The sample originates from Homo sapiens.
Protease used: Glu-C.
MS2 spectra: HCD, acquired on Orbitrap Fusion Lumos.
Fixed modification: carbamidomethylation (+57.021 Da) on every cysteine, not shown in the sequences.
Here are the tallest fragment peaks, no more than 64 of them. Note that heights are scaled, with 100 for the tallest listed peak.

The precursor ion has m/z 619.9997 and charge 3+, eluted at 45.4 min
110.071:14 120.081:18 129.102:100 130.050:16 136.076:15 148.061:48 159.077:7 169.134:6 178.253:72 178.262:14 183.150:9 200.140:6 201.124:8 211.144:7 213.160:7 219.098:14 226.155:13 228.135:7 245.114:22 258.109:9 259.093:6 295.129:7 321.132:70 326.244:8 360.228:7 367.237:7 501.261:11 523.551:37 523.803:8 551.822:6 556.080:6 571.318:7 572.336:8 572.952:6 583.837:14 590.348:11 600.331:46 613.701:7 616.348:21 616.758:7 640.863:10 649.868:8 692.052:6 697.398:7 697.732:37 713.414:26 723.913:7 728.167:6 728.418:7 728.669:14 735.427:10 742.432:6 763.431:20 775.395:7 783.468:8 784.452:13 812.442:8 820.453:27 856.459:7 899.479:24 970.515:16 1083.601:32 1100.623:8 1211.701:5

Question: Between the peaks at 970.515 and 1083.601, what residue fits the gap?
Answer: The gap comes to 113.086. The residue that fits is leucine or isoleucine (L/I), residue mass 113.084.

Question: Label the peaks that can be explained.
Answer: {"148.06": "y1", "219.10": "y2", "775.40": "y7", "501.26": "b4", "600.33": "b5", "713.41": "b6", "784.45": "b7", "899.48": "b8", "970.52": "b9", "1083.60": "b10", "1211.70": "b11", "649.87": "b12^2", "763.43": "b14^2", "820.45": "b15^2", "130.05": "y1-H2O", "120.08": "b2-NH3^2", "640.86": "b12-H2O^2", "697.40": "b13-H2O^2", "572.34": "a5", "258.11": "internal ADA"}

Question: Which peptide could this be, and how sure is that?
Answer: VRMNVLADALKSINNAE
Certainty: very high

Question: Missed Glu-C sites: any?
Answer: No.

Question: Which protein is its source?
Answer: Small ribosomal subunit protein uS8 (RPS15A, P62244), residues 2 to 18.